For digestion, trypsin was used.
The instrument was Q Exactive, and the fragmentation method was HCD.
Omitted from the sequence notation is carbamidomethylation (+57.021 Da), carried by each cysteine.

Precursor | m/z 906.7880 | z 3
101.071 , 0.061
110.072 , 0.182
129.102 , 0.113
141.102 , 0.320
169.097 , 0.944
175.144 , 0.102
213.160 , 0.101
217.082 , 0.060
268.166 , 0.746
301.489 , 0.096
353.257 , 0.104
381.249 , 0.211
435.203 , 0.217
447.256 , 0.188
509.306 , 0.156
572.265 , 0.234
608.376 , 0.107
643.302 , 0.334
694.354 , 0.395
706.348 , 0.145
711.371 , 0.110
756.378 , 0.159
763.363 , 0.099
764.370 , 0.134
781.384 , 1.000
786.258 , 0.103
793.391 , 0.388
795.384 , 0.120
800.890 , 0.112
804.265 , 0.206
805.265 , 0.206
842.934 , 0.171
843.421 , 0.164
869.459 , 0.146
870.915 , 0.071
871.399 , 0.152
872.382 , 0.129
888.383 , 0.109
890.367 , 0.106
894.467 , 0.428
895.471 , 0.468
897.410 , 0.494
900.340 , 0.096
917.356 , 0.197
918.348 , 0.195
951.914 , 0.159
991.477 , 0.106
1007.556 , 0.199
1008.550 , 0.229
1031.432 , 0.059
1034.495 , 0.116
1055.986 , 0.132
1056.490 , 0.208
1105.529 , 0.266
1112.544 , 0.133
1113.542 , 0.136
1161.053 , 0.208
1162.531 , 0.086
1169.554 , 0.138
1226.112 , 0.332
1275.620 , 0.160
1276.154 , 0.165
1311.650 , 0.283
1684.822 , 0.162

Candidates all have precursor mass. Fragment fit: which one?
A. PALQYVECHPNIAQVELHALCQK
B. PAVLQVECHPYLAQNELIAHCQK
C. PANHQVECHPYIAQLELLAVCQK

Best fit: B

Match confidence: 0.99
Assignments:
ion	m/z
Imm-Q	101.071
Imm-H	110.072
y1-H2O	129.102
a2	141.102
b2	169.097
VL internal	213.160
b3	268.166
a4	353.257
b4	381.249
y3	435.203
b5	509.306
y4	572.265
b6	608.376
y5	643.302
y6	756.378
b14-NH3^2	795.384
y14^2	842.934
y7	869.459
y16^2	991.477
b9	1034.495
y17^2	1055.986
y17^2 13C	1056.490
y18^2	1105.529
y9	1112.544
b10-H2O	1113.542
y19-NH3^2	1161.053
y19^2	1169.554
y20^2	1226.112
y21^2	1275.620
y11	1311.650
y14	1684.822